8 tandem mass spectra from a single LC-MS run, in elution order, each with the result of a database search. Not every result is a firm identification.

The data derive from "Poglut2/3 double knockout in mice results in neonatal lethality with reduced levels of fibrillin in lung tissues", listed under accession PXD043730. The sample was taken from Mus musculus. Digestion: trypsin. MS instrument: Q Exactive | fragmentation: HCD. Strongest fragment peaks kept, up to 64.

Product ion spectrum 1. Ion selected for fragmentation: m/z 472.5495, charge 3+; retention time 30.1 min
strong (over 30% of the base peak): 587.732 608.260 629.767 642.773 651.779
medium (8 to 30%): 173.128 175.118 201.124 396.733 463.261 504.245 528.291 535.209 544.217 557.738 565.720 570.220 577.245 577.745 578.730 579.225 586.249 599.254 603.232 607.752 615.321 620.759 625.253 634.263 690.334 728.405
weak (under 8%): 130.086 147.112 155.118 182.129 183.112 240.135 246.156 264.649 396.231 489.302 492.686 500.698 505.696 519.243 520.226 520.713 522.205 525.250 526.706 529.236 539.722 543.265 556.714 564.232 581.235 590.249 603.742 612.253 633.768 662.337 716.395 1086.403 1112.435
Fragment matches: y1-NH3 at 130.086, y1 at 147.112, a2 at 173.128, b2-H2O at 183.112, b2 at 201.124, y4 at 489.302, y10-H2O^2+ at 520.226, y10-NH3^2+ at 520.713, y10^2+ at 529.236, y11^2+ at 557.738, y12-H2O^2+ at 599.254, y12^2+ at 608.260, y13-H2O^2+ at 642.773, y13^2+ at 651.779
Likeliest peptide: ISTGGGETGETLQK with a calcium ion in place of two protons (+37.947 Da) (unlocalised) (very weak, 35%) or something else (moderate, 65%)
Precursor neutral mass: 1414.627 Da

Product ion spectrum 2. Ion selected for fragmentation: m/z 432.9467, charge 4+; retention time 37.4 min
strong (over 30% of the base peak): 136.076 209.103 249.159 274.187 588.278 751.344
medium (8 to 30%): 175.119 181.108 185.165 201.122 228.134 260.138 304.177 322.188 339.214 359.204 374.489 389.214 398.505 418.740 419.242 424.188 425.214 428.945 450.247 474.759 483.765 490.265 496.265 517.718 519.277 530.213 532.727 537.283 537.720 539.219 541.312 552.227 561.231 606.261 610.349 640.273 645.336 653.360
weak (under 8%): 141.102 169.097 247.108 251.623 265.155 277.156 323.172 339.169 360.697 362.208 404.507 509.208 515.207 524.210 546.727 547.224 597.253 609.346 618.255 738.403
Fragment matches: no ion series assigned
Likeliest peptide: unknown
Precursor neutral mass: 1727.758 Da

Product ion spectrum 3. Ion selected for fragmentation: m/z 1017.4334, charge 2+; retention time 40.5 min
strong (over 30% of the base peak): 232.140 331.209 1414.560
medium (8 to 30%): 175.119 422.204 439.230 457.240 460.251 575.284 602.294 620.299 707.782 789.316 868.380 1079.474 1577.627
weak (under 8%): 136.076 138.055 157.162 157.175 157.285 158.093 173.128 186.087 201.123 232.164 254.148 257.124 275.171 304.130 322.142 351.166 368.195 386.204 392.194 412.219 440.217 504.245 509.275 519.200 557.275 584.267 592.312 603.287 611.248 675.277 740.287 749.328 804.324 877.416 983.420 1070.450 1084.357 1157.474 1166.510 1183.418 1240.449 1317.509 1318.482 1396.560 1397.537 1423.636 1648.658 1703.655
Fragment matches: imm(Y) at 136.076, y1-NH3 at 158.093, a2 at 173.128, y1 at 175.119, int. GQ at 186.087, b2 at 201.123, y2 at 232.140, int. GQA at 257.124, y3 at 331.209, b4-H2O at 368.195, b4 at 386.204, b5-H2O at 439.230, b5-NH3 at 440.217, b5 at 457.240, y4 at 460.251, a6 at 592.312, b6-H2O at 602.294, y5 at 611.248, b6 at 620.299, int. PC(+57.02)SSDK at 675.277, y12^2+ at 707.782, y6 at 740.287, y13^2+ at 789.316, y7 at 868.380, y8 at 983.420, y9 at 1070.450, y10 at 1157.474, y11 at 1317.509, y12-H2O at 1396.560, y12-NH3 at 1397.537, y12 at 1414.560, y13 at 1577.627, y14 at 1648.658, b15 at 1703.655
Likeliest peptide: SLGQAYPC(+57.02)SSDKEC(+47.98)EVGR (strong, 90%)
Error: +2.8 ppm; Species: Mus musculus; Precursor neutral mass: 2032.852 Da; Order not shown by the fragments: S1-L2, G3-Q4

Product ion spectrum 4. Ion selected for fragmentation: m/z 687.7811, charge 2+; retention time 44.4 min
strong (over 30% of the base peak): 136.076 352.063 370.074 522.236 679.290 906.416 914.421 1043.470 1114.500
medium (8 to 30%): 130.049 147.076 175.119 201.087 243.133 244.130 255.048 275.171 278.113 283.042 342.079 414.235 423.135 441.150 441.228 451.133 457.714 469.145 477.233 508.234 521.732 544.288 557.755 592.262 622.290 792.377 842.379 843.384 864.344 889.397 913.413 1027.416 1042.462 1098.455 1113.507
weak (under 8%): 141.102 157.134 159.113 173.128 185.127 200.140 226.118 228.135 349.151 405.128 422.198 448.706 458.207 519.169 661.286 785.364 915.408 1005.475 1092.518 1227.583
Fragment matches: y1-NH3 at 130.049, y1 at 147.076, int. NL-CO at 200.140, int. NL at 228.135, int. DK at 244.130, a2 at 255.048, y2 at 275.171, b2 at 283.042, a3 at 342.079, b3-H2O at 352.063, b3 at 370.074, int. SDSD at 405.128, int. SVNL at 414.235, a4 at 441.150, b4-H2O at 451.133, b4 at 469.145, y4 at 477.233, y5 at 592.262, y6-H2O at 661.286, y6 at 679.290, y7 at 792.377, y8-NH3 at 889.397, y8 at 906.416, y9 at 1005.475, y10 at 1092.518
Likeliest peptide: C(+47.98)MSVNLSDSDKQ (strong, 90%)
Error: +2.7 ppm; Species: Mus musculus; Precursor neutral mass: 1373.548 Da; Order not shown by the fragments: C1-M2, S9-D10

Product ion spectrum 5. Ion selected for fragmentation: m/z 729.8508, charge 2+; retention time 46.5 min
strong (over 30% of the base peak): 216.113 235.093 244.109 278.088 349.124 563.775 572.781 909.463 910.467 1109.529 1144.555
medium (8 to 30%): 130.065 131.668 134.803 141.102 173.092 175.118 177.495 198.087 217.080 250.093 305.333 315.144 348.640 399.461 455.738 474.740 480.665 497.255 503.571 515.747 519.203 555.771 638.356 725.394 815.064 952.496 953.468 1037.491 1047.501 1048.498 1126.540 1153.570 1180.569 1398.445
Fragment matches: int. AT at 173.092, a2 at 216.113, y2-H2O at 217.080, y2 at 235.093, b2 at 244.109, b3 at 315.144, y10-NH3^2+ at 515.747, y11-H2O^2+ at 563.775, y11^2+ at 572.781, int. PPDKSI at 638.356, b9 at 952.496, y10 at 1047.501, y10 iso1 at 1048.498, y11-H2O at 1126.540, y11 at 1144.555, b11 at 1153.570
Likeliest peptide: GWAPPDKSISNATD (strong, 85%) or something else (very weak, 15%)
Error: +5.7 ppm; Species: Mus musculus; Precursor neutral mass: 1457.687 Da; Order not shown by the fragments: G1-W2, P5-I9, S10-N11, T13-D14

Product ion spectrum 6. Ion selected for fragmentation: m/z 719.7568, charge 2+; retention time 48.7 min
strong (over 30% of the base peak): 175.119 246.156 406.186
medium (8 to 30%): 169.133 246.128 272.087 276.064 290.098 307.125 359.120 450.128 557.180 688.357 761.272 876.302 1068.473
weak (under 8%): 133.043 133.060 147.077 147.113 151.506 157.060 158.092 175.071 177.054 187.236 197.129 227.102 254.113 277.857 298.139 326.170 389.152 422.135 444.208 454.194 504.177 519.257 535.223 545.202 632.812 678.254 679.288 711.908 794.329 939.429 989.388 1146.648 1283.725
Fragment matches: imm(C(cam)) at 133.043, a2 at 147.077, b2-H2O at 157.060, y1-NH3 at 158.092, b2 at 175.071, y1 at 175.119, y2 at 246.156, b3-H2O at 272.087, int. DC(+57.02) at 276.064, b3 at 290.098, int. DC(+57.02)I at 389.152, y3 at 406.186, a4 at 422.135, b4 at 450.128, int. DC(+57.02)ID at 504.177, b5-H2O at 545.202, y4 at 557.180, y6 at 761.272, y7 at 876.302, y8 at 989.388
Likeliest peptide: SSDC(+57.02)IDGFC(+47.98)C(+57.02)AR (strong, 90%)
Error: +2.2 ppm; Species: Mus musculus; Precursor neutral mass: 1437.499 Da; Order not shown by the fragments: G7-F8

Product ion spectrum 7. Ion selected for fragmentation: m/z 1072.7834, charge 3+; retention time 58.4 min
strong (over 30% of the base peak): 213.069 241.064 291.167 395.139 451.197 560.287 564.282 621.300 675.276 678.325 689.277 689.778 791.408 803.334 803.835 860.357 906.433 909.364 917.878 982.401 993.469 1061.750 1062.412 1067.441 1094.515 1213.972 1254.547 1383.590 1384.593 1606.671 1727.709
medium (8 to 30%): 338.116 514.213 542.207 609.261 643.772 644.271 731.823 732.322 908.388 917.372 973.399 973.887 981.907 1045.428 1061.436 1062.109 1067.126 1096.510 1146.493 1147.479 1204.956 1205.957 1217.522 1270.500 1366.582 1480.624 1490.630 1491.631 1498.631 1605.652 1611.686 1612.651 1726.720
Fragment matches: a2 at 213.069, b2 at 241.064, y3 at 291.167, b3 at 338.116, b4 at 395.139, y4 at 451.197, b9-H2O^2+ at 514.213, b5 at 542.207, y5 at 564.282, b11^2+ at 609.261, y6 at 678.325, b12^2+ at 689.277, b12^2+ iso1 at 689.778, y7 at 791.408, b14^2+ at 803.334, b14^2+ iso1 at 803.835, b15^2+ at 860.357, y8 at 906.433, b16^2+ at 917.372, b16^2+ iso1 at 917.878, b17^2+ at 981.907, y9 at 993.469, b9 at 1045.428, y10 at 1094.515, b21-NH3^2+ at 1204.956, b11 at 1217.522, y11 at 1254.547, y12 at 1383.590, y12 iso1 at 1384.593, b13 at 1490.630, b13 iso1 at 1491.631, b14 at 1605.652, y14 at 1611.686
Likeliest peptide: C(+39.99)PPGFTQHHTAC(+57.02)IDNNEC(+57.02)TSDINLC(+57.02)GSK (moderate, 75%) or something else (very weak, 25%)
Precursor neutral mass: 3215.328 Da

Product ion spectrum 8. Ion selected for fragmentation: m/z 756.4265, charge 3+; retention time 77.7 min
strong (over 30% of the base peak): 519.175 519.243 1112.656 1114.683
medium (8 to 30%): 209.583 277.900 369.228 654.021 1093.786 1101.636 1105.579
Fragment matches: y3 at 369.228, y10 at 1112.656
Likeliest peptide: AQNSVGQAVISVPVTIVAYPPR at M+1 (weak, 50%) or something else (weak, 50%)
Precursor neutral mass: 2266.258 Da (M+1 peak)